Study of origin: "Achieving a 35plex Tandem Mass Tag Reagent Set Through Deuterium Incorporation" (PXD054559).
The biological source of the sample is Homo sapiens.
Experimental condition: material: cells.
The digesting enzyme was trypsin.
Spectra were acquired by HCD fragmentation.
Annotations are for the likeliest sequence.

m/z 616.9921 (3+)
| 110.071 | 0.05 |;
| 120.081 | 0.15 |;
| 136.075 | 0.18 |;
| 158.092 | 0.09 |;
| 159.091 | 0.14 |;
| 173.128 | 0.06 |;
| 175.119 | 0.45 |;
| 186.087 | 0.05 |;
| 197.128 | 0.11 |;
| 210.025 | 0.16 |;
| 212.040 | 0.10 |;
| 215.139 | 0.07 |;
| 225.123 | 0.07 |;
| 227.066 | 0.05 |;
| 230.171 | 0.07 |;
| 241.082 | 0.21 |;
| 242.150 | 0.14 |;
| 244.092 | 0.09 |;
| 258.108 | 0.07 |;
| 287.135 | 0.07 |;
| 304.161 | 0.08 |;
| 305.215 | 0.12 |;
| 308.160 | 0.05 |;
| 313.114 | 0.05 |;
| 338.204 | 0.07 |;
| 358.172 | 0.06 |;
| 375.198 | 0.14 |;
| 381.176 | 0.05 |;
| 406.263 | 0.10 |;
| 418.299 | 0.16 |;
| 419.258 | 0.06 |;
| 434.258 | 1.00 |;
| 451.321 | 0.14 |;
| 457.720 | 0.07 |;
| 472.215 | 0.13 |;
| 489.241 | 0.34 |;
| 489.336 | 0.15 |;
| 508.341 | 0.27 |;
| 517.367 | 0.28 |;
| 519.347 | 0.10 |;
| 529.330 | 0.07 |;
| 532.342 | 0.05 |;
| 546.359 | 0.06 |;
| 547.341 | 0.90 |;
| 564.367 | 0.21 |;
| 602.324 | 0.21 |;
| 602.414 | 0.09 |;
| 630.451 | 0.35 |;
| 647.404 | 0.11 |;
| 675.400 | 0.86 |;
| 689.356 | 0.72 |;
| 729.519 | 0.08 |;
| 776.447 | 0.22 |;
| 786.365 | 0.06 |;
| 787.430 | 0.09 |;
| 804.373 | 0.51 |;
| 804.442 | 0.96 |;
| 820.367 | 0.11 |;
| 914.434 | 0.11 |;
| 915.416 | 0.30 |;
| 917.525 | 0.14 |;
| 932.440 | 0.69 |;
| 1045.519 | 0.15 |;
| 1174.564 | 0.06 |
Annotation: {"y1-NH3": 158.09, "y1": 175.12, "internal NA": 186.09, "internal LQ": 242.15, "internal QD": 244.09, "internal QE": 258.11, "y2-NH3": 287.14, "y2": 304.16, "intact tag": 305.22, "y3-NH3": 358.17, "y3": 375.20, "a1": 406.26, "b1": 434.26, "y8-H2O++": 457.72, "y4-NH3": 472.22, "y4": 489.24, "a2": 519.35, "b2-H2O": 529.33, "b2": 547.34, "y5": 602.32, "a3": 647.40, "b3": 675.40, "y6": 689.36, "a4": 776.45, "b4": 804.44, "y8-H2O": 914.43, "y8-NH3": 915.42, "b5": 917.53, "y8": 932.44, "y9": 1045.52, "y10": 1174.56}
ID: [TMTpro]-ELQELQDSLNAER (0.99)
Modifications: a TMTpro tag on the N-terminus
Formula: C71[13C]7H130N20[15N]2O29
Mass error: -0.3 ppm
Explained intensity: 66%
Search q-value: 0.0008
Taxon: Homo sapiens
Order taken from the database: Q6-D7